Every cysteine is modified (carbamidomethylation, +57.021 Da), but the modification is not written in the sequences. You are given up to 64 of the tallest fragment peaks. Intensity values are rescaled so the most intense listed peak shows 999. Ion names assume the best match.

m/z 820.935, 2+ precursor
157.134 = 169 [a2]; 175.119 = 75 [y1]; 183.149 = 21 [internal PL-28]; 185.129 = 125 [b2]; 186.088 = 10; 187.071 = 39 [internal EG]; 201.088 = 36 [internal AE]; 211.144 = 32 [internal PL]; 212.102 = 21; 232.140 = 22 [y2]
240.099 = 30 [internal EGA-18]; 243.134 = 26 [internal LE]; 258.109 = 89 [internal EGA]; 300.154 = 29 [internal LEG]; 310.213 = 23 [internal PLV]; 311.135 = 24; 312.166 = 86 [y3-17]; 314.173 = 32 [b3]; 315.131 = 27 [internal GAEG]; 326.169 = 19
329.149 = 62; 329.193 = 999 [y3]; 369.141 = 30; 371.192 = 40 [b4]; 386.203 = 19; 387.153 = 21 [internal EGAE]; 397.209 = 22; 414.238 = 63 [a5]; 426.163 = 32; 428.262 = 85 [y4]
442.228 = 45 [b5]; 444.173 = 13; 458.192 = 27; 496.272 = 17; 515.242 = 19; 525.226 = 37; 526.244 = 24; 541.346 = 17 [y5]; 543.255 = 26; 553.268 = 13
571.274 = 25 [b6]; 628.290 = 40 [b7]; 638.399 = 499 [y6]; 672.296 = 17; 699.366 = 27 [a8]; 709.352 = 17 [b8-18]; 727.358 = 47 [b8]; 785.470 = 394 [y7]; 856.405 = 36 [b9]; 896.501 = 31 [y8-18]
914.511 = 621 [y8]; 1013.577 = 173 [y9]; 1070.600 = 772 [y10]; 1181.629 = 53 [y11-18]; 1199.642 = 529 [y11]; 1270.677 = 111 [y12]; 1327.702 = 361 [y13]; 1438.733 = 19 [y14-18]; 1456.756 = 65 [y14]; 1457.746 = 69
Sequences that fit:
1) ALEGAEGVEFPLVPGR (prob. 99%)
Formula: C74H117N19O23
Calculated monoisotopic mass: 1639.8570 Da
Backbone bonds with an ion: 14 of 15
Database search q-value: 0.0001
Protein: Reticulon-4-interacting protein 1, mitochondrial (LOC113498437, A0A7E5W0S6)
Residues: 61-76
Organism: Trichoplusia ni
Stretches of unproven order: A1-L2

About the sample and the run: The study covers Spodoptera frugiperda and Trichoplusia ni. The sample: strain: High Five; material: cells; extract: tryptic peptides, high pH reversed-phase prefractionated; method: MaxQuant Andromeda peak list, HCD FTMS. The proteins underwent trypsin digestion. Fragment peaks have been charge-reduced to 1+ wherever their charge could be determined.